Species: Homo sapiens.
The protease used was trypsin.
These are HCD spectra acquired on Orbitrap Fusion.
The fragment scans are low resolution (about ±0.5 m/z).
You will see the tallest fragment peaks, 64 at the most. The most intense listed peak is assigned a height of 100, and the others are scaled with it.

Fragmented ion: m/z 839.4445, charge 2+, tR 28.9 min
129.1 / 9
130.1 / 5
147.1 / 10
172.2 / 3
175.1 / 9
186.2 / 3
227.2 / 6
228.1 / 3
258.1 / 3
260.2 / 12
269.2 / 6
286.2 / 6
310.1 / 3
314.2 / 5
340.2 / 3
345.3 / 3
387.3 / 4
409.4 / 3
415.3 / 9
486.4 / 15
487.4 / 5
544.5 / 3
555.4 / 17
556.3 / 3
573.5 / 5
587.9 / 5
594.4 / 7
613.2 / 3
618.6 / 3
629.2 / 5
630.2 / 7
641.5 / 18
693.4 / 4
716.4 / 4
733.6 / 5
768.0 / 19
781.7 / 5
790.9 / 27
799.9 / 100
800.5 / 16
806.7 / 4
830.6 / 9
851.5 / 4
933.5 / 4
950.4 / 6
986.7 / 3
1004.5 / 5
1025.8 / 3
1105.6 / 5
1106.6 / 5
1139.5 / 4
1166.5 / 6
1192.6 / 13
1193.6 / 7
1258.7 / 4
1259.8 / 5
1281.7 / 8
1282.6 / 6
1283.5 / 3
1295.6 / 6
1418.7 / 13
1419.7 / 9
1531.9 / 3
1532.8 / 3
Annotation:
147.1: y1 +K
260.2: y2 +I
486.4: y4 +PE
228.1: b2 +AR
933.5: b8
1004.5: b9 +A
1105.6: b10 +T
1192.6: b11 +S
1418.7: b13 +PE
1531.9: b14 +I
129.1: y1-H2O
555.4: y5-H2O
340.2: b3-NH3
830.6: parent-H2O++
487.4: y4 iso1
1193.6: b11 iso1
1419.7: b13 iso1
1532.8: b14 iso1
Candidate peptides:
1) AREAYTLQATSPEIK: almost certain, 99%
Mods: none
Molecular formula: C73H120N20O25
Mass error: +0.7 ppm
Share of listed intensity explained: 28%
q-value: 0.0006
From protein: Rho guanine nucleotide exchange factor 40 (ARHGEF40, Q8TER5)
Residues: 1346-1360
Taxon: Homo sapiens
Observed mass: 1676.874 Da
Residues whose order the peaks leave open: A1-R2, E3-Q8, P12-E13